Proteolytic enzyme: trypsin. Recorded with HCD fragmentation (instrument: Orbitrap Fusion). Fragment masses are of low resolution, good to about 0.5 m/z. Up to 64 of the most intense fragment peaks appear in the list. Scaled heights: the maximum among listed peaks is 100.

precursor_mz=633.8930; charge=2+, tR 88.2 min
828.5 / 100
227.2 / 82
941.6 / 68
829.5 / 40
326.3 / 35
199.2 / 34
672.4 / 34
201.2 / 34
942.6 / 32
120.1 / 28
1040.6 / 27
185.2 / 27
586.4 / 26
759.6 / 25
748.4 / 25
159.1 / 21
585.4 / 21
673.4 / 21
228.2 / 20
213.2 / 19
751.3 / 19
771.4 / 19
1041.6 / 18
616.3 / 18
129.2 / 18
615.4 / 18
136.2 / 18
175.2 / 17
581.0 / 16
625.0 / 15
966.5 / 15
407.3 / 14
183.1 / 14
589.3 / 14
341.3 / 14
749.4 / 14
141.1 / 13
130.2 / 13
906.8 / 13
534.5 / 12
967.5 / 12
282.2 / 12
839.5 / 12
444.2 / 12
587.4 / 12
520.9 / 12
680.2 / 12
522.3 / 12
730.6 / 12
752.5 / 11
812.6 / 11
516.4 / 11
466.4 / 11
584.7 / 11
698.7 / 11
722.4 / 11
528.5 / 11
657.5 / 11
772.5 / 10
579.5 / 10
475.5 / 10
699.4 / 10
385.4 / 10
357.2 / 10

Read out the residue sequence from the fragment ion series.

For the precursor at m/z 633.8930 in charge state 2+, the neutral mass is 1265.771 Da.

We read the y series from the C-terminus, starting from water plus a proton (19.018):
y1 175.2: +156.2 = R
y(n) 585.4: +410.2 = a gap of unknown composition
y(n) 672.4: +87.0 = S
y(n) 771.4: +99.0 = V
y(n) 828.5: +57.1 = G
y(n) 941.6: +113.1 = L/I
y(n) 1040.6: +99.0 = V
From the last y ion to the whole peptide (MH+): 226.2 = a mass that would fit E + P, or L/I + L/I

b ladder, read from the N-terminal end, beginning with a proton (1.007):
b2 227.2: +226.2 = a mass that would fit E + P, or L/I + L/I
b3 326.3: +99.1 = V

That gives [226.2]VLGVS[410.2]R; these steps do not settle the rest. Leu and Ile weigh the same, so both are written L.

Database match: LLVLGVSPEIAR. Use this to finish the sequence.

LL accounts for the 226.2 gap (calc. 226.168).
PEIA accounts for the 410.2 gap (calc. 410.217).
The peptide's calculated mass is 1265.771 Da.

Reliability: 99%
Labelled peaks: y1 = 175.2, y5 = 585.4, y6 = 672.4, y7 = 771.4, y8 = 828.5, y9 = 941.6, y10 = 1040.6, y10^2 = 520.9, b2 = 227.2, b3 = 326.3, y3-H2O = 341.3, a2 = 199.2, p-H2O^2 = 625.0, y7 iso1 = 772.5, y8 iso1 = 829.5, y9 iso1 = 942.6, y10 iso1 = 1041.6